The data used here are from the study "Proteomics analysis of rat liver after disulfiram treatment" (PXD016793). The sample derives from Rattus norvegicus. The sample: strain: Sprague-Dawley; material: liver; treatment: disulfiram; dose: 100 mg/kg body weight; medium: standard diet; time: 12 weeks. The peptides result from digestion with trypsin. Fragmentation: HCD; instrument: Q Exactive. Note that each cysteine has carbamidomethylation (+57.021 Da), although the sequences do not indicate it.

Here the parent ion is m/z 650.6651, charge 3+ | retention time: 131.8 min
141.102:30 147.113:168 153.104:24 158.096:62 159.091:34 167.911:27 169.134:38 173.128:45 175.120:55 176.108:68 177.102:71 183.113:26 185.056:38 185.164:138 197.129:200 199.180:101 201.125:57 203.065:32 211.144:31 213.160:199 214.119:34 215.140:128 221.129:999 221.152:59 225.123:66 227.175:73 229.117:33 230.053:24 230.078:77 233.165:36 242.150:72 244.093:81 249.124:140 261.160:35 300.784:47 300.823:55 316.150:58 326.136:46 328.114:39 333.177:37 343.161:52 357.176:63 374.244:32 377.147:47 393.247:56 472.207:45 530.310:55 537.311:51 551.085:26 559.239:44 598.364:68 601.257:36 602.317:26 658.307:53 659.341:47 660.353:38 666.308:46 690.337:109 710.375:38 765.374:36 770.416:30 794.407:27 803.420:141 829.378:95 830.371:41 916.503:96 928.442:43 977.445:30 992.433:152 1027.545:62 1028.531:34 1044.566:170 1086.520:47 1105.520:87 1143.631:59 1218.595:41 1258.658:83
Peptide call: TFSDIQDVQILCHFVK, probability 99%
Precursor error: +0.9 ppm; Share of listed intensity explained: 52%; Bonds covered: 10 of 15; Source protein: Pipecolic acid and sarcosine oxidase (Pipox, F7EUG0); Residues: 318-333; Protein's organism: Rattus norvegicus; Observed mass: 1948.973 Da; Stretches of unproven order: T1-F2, S3-Q6, F14-V15
Ion assignments: 147.11 [y1]; 185.06 [internal SD-H2O]; 197.13 [y3++]; 199.18 [internal IL-CO]; 201.13 [internal DI-CO]; 203.07 [internal SD]; 221.13 [a2]; 227.18 [internal IL]; 229.12 [internal DI]; 242.15 [internal IQ]; 244.09 [internal QD]; 249.12 [b2]; 316.15 [internal SDI]; 343.16 [internal QDV]; 357.18 [internal DIQ]; 393.25 [y3]; 530.31 [y4]; 690.34 [y5]; 803.42 [y6]; 916.50 [y7]; 1027.55 [y8-NH3]; 1044.57 [y8]; 1143.63 [y9]; 1258.66 [y10]